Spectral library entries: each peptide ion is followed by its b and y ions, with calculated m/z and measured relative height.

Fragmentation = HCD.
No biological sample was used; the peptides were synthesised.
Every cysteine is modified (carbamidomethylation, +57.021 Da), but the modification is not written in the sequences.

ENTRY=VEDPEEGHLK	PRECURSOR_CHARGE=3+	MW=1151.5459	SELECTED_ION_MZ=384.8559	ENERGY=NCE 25
          MZ    Intensity        label
     147.113           60           y1
     227.642           20         y4^2
     229.118          140           b2
     260.197           50           y2
     344.145           60           b3
     397.256           20           y3
     405.211          999         y7^2
     441.198           30           b4
     454.277          140           y4
     462.725          210         y8^2
     527.246           30         y9^2
     570.241           20           b5
     583.320          190           y5
     712.362          150           y6
     809.415          150           y7
END

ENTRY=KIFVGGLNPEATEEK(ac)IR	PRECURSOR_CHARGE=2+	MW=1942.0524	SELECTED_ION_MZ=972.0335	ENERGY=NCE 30
          MZ    Intensity        label
     175.119          120           y1
     242.186           30           b2
     288.203           30           y2
     389.255          110           b3
     458.309           30           y3
     488.323          180           b4
     545.345           90           b5
     557.791           30         y9^2
     587.351          100           y4
     602.366           40           b6
     715.450          160           b7
     817.441          110           y6
     829.493          220           b8
     888.479          140           y7
    1017.521           40           y8
    1114.574          999           y9
    1228.617          470          y10
    1341.701           90          y11
    1398.722          150          y12
    1455.744          500          y13
    1554.812          160          y14
    1701.881           80          y15
END

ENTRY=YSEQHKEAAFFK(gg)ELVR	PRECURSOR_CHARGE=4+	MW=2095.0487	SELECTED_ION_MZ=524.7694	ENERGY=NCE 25
          MZ    Intensity        label
     175.119          220           y1
     251.103          100           b2
     274.187          250           y2
     379.730          200         y5^2
     387.271          490           y3
     451.704           40         b7^2
     453.264          160         y6^2
     484.605           30        y11^3
     487.222           40         b8^2
     516.314          959           y4
     522.741           80         b9^2
     526.798           50         y7^2
     527.588          280        b12^3
     570.602          140        b13^3
     572.978           40        y13^3
     596.275          370        b10^2
     608.297           40        b14^3
     615.992          210        y14^3
     641.320           30        b15^3
     645.002          999        y15^3
     662.356           90        y10^2
     669.809          340        b11^2
     758.452          190           y5
     790.878           40        b12^2
     794.933           30        y12^2
     855.400           40        b13^2
     905.520           70           y6
    1191.543           40          b10
END

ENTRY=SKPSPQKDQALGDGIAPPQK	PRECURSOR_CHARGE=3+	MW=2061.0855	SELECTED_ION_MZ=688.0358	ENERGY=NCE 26
          MZ    Intensity        label
     147.113           20           y1
     157.097           10         b3^2
     216.134          420           b2
     372.224           20           y3
     400.219           30           b4
     469.277          360           y4
     498.280           10        y10^2
     498.759           20         b9^2
     534.278           50        b10^2
     540.314          150           y5
     590.820          120        b11^2
     619.330           30        b12^2
     653.398           20           y6
     676.844           80        b13^2
     705.355           40        b14^2
     710.420          120           y7
     719.388           10        y14^2
     761.897           60        b15^2
     783.418           20        y15^2
     797.415          130        b16^2
     825.446           70           y8
     831.944          230        y16^2
     868.452           10           b8
     875.460           60        y17^2
     882.468          260           y9
     923.987          999        y18^2
     995.552           80          y10
    1066.589           30          y11
    1067.548           30          b10
    1309.675           10          y13
END

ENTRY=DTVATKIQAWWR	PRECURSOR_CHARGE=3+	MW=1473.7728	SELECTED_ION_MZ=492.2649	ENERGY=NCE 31
          MZ    Intensity        label
     175.119          120           y1
     217.082          390           b2
     316.150           40           b3
     361.198          150           y2
     494.280          410         y7^2
     544.804          430         y8^2
     547.278          260           y3
     580.322          969         y9^2
     618.315          480           y4
     629.856          509        y10^2
     746.373          999           y5
     859.457          909           y6
     987.552          190           y7
    1088.600           80           y8
END

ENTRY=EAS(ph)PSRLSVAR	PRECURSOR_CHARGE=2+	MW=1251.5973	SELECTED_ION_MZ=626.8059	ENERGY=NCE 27
          MZ    Intensity        label
     175.119          120           y1
     246.156           40           y2
     345.224           30           y3
     351.224           40         y6^2
     394.741           20         y7^2
     432.257           70           y4
     443.267          999         y8^2
     526.766          140         y9^2
     545.341           90           y5
     562.285           70        y10^2
     708.271           20           b6
     821.355           20           b7
    1007.456           10           b9
    1078.493           20          b10
END

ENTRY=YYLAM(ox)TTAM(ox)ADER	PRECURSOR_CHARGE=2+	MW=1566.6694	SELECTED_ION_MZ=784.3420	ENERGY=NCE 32
          MZ    Intensity        label
     175.119           90           y1
     304.162          490           y2
     327.134          999           b2
     419.188           50           y3
     440.218          240           b3
     490.226           90           y4
     511.255           60           b4
     529.218           50         y9^2
     564.737           30        y10^2
     621.279           20        y11^2
     637.261          100           y5
     658.291           20           b5
     708.298          190           y6
     809.346          230           y7
     910.393          340           y8
    1057.429          190           y9
    1128.466          220          y10
    1241.550           90          y11
END

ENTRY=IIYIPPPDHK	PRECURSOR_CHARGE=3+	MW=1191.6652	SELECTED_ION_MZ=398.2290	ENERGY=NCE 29
          MZ    Intensity        label
     147.113          270           y1
     227.175          629           b2
     284.172          679           y2
     297.156          150         y5^2
     345.682          639         y6^2
     390.239          869           b3
     399.199           90           y3
     496.251          689           y4
     503.323          200           b4
     593.304          999           y5
     690.357          899           y6
     803.441           30           y7
END

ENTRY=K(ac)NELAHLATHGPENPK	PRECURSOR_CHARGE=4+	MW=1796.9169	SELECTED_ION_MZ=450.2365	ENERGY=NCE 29
          MZ    Intensity        label
     147.113          270           y1
     244.166          410           y2
     285.156          290           b2
     292.656          290         y5^2
     321.166          210         y6^2
     358.208          160           y3
     368.193          260         b6^2
     386.540          150        b10^3
     389.696          390         y7^2
     400.876          320        y11^3
     405.547          130        b11^3
     414.198          210           b3
     424.555          170        y12^3
     424.735           80         b7^2
     440.220          200         y8^2
     460.253           90         b8^2
     462.249          190        y13^3
     475.738          290         y9^2
     480.913          110        b13^3
     487.251          160           y4
     505.263          200        y14^3
     510.777           90         b9^2
     518.927          200        b14^3
     527.282          150           b4
     532.280          619        y10^2
     543.278          400        y15^3
     579.307           50        b10^2
     584.304          500           y5
     598.320          150           b5
     600.810          390        y11^2
     607.817          100        b11^2
     636.328          659        y12^2
     641.325          999           y6
     692.870          320        y13^2
     720.865           30        b13^2
     777.887           90        b14^2
     778.384          200           y7
     879.432           40           y8
     950.469          150           y9
    1020.547           30           b9
    1063.553           30          y10
END

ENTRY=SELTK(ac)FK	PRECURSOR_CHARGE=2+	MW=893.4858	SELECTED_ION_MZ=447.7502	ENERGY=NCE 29
          MZ    Intensity        label
     147.113          450           y1
     217.082          659           b2
     294.181          569           y2
     464.287          250           y3
     565.334          549           y4
     678.419          999           y5
     807.461           50           y6
END

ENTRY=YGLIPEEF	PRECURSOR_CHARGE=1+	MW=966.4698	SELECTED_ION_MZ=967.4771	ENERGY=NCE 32
          MZ    Intensity        label
     166.086          130           y1
     221.092          280           b2
     295.129          110           y2
     334.176          559           b3
     424.171           50           y3
     521.224          999           y4
     634.308           60           y5
END

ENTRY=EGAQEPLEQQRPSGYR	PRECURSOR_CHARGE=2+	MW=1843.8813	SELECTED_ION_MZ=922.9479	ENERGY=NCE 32
          MZ    Intensity        label
     175.119          342           y1
     258.108          143           b3
     386.167          143           b4
     496.257          285         y8^2
     515.210          171           b5
     579.289          657           y5
     665.847          999        y11^2
     725.346           57           b7
     730.368           86        y12^2
     735.390          114           y6
     794.397           57        y13^2
     829.916           57        y14^2
     858.427          856        y15^2
     991.507          114           y8
    1266.607          171          b11
    1330.686          114          y11
    1670.777          143          b15
END

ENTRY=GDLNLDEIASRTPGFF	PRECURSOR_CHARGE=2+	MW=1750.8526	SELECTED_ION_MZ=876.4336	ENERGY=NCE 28
          MZ    Intensity        label
     166.086           50           y1
     173.056           10           b2
     286.140          150           b3
     313.155          200           y2
     370.176           30           y3
     400.183          290           b4
     467.229          809           y4
     513.267          250           b5
     568.277          200           y5
     592.799           10        b11^2
     628.294           80           b6
     643.323           30        b12^2
     720.360           50        b14^2
     724.378          210           y6
     757.336          140           b7
     793.894          100        b15^2
     811.410          539           y7
     870.420          100           b8
     882.447          999           y8
     941.457           60           b9
     995.531          380           y9
    1028.490           10          b10
    1124.573          280          y10
    1184.591          160          b11
    1239.600          599          y11
    1285.638          440          b12
    1352.684          160          y12
    1439.713           60          b14
    1466.727           50          y13
END